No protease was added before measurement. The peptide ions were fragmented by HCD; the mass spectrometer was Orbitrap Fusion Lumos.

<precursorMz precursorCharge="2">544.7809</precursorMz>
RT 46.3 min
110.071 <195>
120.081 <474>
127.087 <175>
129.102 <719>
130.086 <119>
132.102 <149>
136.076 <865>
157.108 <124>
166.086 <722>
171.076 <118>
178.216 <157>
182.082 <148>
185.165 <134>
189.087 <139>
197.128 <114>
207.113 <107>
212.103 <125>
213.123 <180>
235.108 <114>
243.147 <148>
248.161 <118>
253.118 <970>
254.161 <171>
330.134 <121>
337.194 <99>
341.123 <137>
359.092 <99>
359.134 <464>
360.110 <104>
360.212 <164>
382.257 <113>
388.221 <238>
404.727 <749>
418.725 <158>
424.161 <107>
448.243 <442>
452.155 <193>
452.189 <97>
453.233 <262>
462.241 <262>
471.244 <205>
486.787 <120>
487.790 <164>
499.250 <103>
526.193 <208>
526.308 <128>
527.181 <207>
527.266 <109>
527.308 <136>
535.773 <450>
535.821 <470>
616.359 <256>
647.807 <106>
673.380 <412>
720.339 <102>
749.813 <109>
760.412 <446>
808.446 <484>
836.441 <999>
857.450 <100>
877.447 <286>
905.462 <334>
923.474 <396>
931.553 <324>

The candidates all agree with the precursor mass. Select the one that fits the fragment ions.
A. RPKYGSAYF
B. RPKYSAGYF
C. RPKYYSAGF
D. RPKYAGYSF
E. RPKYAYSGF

RPKYAGYSF, labeled D. Matched fragment ions of the b and y series: 6 for A, 6 for B, 5 for C, 11 for D and 6 for E.

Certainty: near certain, 99%
Peak labels:
  120.081 imm F
  136.076 imm Y
  166.086 y1
  235.108 y2-H2O
  253.118 y2
  254.161 b2
  337.194 b6 2+
  382.257 b3
  418.725 b7 2+
  453.233 b8-H2O 2+
  462.241 b8 2+
  527.308 b4-H2O
  535.773 p-H2O 2+
  616.359 b5
  673.380 b6
  808.446 a7
  836.441 b7
  905.462 b8-H2O
  923.474 b8